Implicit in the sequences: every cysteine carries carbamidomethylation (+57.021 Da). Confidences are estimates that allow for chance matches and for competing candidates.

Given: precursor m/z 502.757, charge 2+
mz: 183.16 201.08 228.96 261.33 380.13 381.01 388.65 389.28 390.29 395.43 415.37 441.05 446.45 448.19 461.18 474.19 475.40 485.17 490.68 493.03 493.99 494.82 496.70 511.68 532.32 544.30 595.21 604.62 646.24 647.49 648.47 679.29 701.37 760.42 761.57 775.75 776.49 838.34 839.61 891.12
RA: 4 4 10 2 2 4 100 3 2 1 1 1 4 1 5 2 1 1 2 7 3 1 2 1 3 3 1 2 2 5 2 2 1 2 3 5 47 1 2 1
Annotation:
y4	461.18
y5	532.32
y6	679.29
y7	776.49
y7²⁺	388.65
y8²⁺	446.45
b2	228.96
b5	544.30
a2	201.08
Interpretation: IDPFAAENK
Probability correct: 99%
PTMs: none; Theoretical neutral mass: 1003.4975 Da; Protein's organism: Acetobacterium wieringae

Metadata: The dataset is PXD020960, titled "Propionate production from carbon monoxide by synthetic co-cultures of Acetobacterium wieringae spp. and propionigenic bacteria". Species in the dataset: Acetobacterium wieringae and Anaerotignum neopropionicum DSM 3847. Sample details: strain: Acetobacterium wieringae strain JM + Anaerotignum neopropionicum DSM 3847; material: cell pellet; treatment: carbon monoxide with 20 mM acetate; medium: basal medium with 1 mM formate, 0.1 g/L yeast extract, 20 mM acetate, CO/N2/CO2 (50:30:20) headspace; time: day 15; extract: SDS lysate, in-gel trypsin digest; fraction: gel slice 1. Digestion protease: trypsin. Note that the data were acquired on LTQ Orbitrap with CID fragmentation. Expect fragment mass errors of up to 0.5 m/z.